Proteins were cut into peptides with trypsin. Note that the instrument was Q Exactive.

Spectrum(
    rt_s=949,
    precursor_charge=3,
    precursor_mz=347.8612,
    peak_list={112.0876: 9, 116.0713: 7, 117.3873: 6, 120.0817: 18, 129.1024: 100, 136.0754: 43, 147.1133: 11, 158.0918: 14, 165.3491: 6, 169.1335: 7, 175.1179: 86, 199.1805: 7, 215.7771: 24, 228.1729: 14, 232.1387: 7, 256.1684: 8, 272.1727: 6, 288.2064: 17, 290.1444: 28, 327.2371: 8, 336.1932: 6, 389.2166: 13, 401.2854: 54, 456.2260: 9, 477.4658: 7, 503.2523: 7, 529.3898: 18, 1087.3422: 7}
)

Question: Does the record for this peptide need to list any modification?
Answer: None to report.

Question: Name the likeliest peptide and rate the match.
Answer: VKVPDNVDR
How sure: 0.99
Other candidates: n/a

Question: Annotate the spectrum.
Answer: 175.1179: y1 +R, 290.1444: y2 +D, 389.2166: y3 +V, 503.2523: y4 +N, 228.1729: b2 +VK, 327.2371: b3 +V, 158.0918: y1-NH3, 112.0876: immonium R-NH3